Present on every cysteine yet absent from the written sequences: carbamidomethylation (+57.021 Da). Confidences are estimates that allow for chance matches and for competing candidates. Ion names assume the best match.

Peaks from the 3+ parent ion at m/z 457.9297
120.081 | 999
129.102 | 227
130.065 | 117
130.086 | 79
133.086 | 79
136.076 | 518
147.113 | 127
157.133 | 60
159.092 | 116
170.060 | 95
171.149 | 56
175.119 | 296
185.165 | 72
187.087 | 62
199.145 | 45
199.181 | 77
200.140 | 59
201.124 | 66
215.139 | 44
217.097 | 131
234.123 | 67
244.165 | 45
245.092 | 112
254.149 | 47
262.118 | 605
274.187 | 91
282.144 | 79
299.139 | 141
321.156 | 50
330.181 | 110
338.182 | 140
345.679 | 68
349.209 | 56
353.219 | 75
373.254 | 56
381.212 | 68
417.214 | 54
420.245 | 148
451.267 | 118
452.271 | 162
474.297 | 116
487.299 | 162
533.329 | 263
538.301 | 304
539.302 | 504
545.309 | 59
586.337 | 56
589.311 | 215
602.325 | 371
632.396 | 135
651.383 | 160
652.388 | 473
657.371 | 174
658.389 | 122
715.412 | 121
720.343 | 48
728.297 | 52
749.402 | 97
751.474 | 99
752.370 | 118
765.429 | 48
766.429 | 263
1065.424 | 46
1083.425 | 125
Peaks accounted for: y(5) (602.33) | y(1) (175.12) | b(6) (657.37) | y(4) (487.30) | y(6) (715.41) | imm W (159.09) | y(2) (274.19) | b(2) (200.14) | b(5) (586.34) | y(3) (373.25)
Peptide candidates:
1) KALSWAIDNVVR (near certain, 99%)
PTMs: none
Molecular formula: C62H102N18O17
Calculated monoisotopic mass: 1370.7670 Da
Explained intensity: 15%
Cleavages seen: 8 of 11
Stretches of unproven order: K1-A2, L3-W5

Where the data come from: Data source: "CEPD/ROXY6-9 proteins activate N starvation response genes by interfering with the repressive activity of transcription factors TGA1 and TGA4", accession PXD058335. The specimen is from Arabidopsis thaliana. Peptides were generated by digestion with trypsin. Tandem mass spectra were obtained on Q Exactive HF. Charge deconvolution was applied to those fragments whose charge was readable.